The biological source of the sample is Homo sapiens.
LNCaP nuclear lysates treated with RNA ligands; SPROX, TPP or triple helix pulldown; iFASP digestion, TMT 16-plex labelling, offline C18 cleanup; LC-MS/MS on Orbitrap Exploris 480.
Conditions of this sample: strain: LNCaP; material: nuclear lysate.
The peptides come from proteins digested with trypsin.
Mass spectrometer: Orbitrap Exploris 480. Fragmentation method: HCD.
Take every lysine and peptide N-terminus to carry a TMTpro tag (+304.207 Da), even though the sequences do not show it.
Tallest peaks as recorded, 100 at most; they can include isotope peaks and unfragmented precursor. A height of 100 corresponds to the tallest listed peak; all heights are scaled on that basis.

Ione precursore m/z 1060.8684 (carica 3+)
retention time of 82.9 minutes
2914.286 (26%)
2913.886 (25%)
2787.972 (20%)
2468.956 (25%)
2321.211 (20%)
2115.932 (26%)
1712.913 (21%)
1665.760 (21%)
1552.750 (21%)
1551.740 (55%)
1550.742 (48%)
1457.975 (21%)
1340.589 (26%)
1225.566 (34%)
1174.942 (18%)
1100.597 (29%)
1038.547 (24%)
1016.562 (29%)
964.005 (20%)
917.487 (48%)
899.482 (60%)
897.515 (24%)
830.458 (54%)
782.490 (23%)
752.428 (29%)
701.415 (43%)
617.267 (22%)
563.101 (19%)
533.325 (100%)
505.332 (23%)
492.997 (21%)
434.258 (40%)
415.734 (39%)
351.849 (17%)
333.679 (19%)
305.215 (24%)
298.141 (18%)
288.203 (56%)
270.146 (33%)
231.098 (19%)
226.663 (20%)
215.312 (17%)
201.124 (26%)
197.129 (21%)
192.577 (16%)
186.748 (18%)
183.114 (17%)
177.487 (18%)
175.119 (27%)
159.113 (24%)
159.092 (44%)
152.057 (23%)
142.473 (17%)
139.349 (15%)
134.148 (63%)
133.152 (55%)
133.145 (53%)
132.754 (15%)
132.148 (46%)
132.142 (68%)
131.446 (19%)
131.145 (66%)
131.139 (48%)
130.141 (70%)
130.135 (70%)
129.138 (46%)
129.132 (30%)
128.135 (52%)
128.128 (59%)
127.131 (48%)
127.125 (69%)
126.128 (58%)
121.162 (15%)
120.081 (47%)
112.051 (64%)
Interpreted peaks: 175.119 y1 +R | 288.203 y2 +L | 1225.566 y10 | 1340.589 y11 +D | 1550.742 y13 +PL | 1665.760 y14 +D | 434.258 b1 +E | 533.325 b2 +V | 701.415 b4 +PA | 830.458 b5 +E | 917.487 b6 +S | 1016.562 b7 +V | 899.482 b6-18 | 505.332 a2 | 298.141 internal-PAE | 159.092 immonium W | 305.215 tag ion | 126.128 tag reporter | 127.125 tag reporter | 127.131 tag reporter | 128.128 tag reporter | 128.135 tag reporter | 129.132 tag reporter | 129.138 tag reporter | 130.135 tag reporter | 130.141 tag reporter | 131.139 tag reporter | 131.145 tag reporter | 132.142 tag reporter | 132.148 tag reporter | 133.145 tag reporter | 133.152 tag reporter | 134.148 tag reporter | 1551.740 y13 isotope | 1552.750 y13 2nd isotope
Match: EVPAESVTVWIDPLDATQEYTEDLR - 0.99
Modifications: only the fixed ones | Molecular formula: C135[13C]7H219N31[15N]2O49 | Intensity explained: 64% | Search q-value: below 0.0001 | Stretches of unproven order: P3-A4, T8-I11, P13-L14, A16-D23